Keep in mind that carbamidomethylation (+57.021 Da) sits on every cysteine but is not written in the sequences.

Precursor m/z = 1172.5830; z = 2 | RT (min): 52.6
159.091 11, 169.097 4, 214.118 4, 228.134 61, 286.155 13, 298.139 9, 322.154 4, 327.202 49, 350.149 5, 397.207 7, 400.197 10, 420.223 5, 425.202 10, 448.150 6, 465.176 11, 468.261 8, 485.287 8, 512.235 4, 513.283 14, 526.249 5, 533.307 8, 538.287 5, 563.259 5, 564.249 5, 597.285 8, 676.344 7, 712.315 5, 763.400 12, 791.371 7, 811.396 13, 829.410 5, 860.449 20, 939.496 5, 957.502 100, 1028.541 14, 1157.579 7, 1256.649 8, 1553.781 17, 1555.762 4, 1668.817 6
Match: INVWYDPAEVEAPPPQIYDK (0.99)
Mods: none | Monoisotopic mass: 2343.1423 Da | Share of listed intensity explained: 90% | Bonds covered: 13 of 19 | Protein: Mitogen-activated protein kinase 10 (MAPK10, P53779) | Species: Homo sapiens | Stretches of unproven order: I1-N2, P7-E9, P15-Q16, Y18-K20
Explained peaks: 425.202: y3 +YDK | 538.287: y4 +I | 763.400: y6 +PQ | 860.449: y7 +P | 957.502: y8 +P | 1028.541: y9 +A | 1157.579: y10 +E | 1256.649: y11 +V | 1553.781: y14 +PAE | 1668.817: y15 +D | 228.134: b2 +IN | 327.202: b3 +V | 513.283: b4 +W | 676.344: b5 +Y | 791.371: b6 +D | 939.496: y8-H2O | 485.287: a4 | 169.097: PA internal | 214.118: NV internal | 286.155: VW internal | 298.139: PAE internal | 322.154: WY-CO internal | 350.149: WY internal | 397.207: PAEV internal | 400.197: NVW internal | 420.223: PPPQ internal | 465.176: WYD internal | 526.249: PAEVE internal | 533.307: PPPQI internal | 563.259: NVWY internal | 597.285: PAEVEA internal | 159.091: immonium W

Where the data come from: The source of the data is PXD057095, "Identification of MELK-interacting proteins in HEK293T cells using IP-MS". Species sampled: Homo sapiens. Sample conditions: strain: HEK293T; material: cell lysate; extract: anti-FLAG immunoprecipitate, 3×FLAG peptide eluate; time: 48 h after transfection. The protein sample was treated with trypsin for digestion. Tandem mass spectra were obtained on Q Exactive HF by means of HCD fragmentation.